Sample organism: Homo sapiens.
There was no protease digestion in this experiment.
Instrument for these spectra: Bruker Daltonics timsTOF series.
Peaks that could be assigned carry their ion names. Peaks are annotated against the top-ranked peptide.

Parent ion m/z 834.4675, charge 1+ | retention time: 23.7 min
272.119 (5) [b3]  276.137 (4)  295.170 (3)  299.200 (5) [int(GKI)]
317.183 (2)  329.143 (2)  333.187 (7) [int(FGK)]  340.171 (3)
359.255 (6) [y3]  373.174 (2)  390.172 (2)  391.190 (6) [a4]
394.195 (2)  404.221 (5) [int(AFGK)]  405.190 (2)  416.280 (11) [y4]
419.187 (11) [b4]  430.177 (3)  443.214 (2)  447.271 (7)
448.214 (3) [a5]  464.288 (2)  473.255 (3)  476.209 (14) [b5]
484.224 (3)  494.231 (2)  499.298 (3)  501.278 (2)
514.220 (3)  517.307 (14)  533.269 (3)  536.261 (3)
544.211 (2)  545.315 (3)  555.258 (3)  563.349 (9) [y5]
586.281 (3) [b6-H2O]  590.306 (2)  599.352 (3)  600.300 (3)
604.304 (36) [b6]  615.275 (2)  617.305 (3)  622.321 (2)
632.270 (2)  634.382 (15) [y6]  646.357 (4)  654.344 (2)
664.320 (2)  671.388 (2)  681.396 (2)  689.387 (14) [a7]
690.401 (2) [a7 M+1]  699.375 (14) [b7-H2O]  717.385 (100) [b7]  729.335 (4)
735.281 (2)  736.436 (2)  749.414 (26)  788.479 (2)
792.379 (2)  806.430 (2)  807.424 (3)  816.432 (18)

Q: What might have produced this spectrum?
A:
1) AEAFGKIV (very high)

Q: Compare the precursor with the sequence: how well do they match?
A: The mass error is -5.4 ppm, as the calculated m/z is 834.4720.

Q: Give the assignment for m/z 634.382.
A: Assignment for m/z 634.382: y6, i.e. the last 6 residues (AFGKIV), charge 1+.